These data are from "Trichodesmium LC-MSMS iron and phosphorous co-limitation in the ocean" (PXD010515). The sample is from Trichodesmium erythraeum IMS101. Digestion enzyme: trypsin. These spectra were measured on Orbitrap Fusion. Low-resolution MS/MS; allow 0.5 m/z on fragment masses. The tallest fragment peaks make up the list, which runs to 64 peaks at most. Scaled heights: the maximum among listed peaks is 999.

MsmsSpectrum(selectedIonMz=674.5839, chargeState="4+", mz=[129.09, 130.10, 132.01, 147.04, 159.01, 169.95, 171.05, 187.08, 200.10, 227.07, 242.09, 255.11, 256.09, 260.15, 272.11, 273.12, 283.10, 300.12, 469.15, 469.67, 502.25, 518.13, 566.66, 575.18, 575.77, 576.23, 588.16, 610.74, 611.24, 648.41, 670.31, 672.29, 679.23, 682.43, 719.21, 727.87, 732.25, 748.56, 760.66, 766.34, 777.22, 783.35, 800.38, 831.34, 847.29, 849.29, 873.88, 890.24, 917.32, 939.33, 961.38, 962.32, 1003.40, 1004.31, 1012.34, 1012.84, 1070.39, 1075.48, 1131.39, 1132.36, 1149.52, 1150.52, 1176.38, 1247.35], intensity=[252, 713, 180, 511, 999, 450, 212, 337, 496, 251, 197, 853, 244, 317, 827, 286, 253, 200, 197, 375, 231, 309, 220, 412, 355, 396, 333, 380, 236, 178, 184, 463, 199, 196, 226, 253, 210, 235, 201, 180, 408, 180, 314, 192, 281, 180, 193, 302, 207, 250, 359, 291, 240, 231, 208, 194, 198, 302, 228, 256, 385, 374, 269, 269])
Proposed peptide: WLTDNGFDHEFLAPDHQGIEIIK
Chance of being right: 99%
Calculated mass: 2694.3078 Da; Explained intensity: 36%; Backbone bonds with an ion: 11 of 22; From protein: NAD(P)H-quinone oxidoreductase subunit J (ndhJ, Q10YT5); Protein positions: 17-39; Residues whose order the peaks leave open: W1-L2, T3-D8, H9-L12, P14-D15, G18-I19
Annotation:
ion	m/z
imm. W	159.01
a2	272.11
y1	147.04
y6	672.29
y10^2	575.18
y10	1149.52
y11^2	610.74
y3^2	187.08
y2	260.15
y7	800.38
y1-H2O	129.09
b16-H2O^2	939.33
b17-H2O^2	1003.40
y4	502.25
b17^2	1012.34
b2	300.12
y2-H2O	242.09
y8^2	469.15
y15^2	873.88
y7-NH3	783.35